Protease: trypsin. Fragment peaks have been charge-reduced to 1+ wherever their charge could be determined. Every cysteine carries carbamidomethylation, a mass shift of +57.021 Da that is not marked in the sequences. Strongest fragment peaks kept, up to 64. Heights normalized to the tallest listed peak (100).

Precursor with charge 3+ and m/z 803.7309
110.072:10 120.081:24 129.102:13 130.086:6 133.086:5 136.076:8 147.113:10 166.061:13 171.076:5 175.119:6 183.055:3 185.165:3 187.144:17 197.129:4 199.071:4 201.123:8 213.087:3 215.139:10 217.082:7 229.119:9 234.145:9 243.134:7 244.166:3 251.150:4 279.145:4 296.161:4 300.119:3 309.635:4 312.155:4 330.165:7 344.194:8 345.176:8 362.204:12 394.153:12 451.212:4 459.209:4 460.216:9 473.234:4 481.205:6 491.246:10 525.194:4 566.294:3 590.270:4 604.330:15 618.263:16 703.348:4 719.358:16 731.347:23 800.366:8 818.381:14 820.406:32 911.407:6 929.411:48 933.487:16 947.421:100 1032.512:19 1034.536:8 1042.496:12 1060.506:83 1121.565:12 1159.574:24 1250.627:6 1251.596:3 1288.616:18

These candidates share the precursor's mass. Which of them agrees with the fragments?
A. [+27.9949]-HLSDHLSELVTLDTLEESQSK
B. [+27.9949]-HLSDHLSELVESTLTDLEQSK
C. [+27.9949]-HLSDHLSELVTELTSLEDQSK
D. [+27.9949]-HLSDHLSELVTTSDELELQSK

B, which is [+27.9949]-HLSDHLSELVESTLTDLEQSK. Compare the matched b and y ions: 15 for A, 21 for B, 15 for C and 15 for D.

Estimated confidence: very likely, 90%
Peak annotations: 147.113 -> y1, 234.145 -> y2, 362.204 -> y3, 491.246 -> y4, 604.330 -> y5, 719.358 -> y6, 820.406 -> y7, 933.487 -> y8, 1034.536 -> y9, 1121.565 -> y10, 166.061 -> b1, 279.145 -> b2, 481.205 -> b4, 618.263 -> b5, 309.635 -> b5 2+, 731.347 -> b6, 818.381 -> b7, 947.421 -> b8, 1060.506 -> b9, 1159.574 -> b10, 1288.616 -> b11, 129.102 -> y1-H2O, 130.086 -> y1-NH3, 344.194 -> y3-H2O, 345.176 -> y3-NH3, 473.234 -> y4-H2O, 800.366 -> b7-H2O, 929.411 -> b8-H2O, 1042.496 -> b9-H2O, 251.150 -> a2, 590.270 -> a5, 703.348 -> a6, 1032.512 -> a9, 187.144 -> internal TL-CO, 197.129 -> internal TL-H2O, 199.071 -> internal SE-H2O, 201.123 -> internal LS, 215.139 -> internal TL, 217.082 -> internal SE, 229.119 -> internal VE, 243.134 -> internal EL, 312.155 -> internal LSE-H2O, 330.165 -> internal LSE, 459.209 -> internal TDLE, 110.072 -> immonium H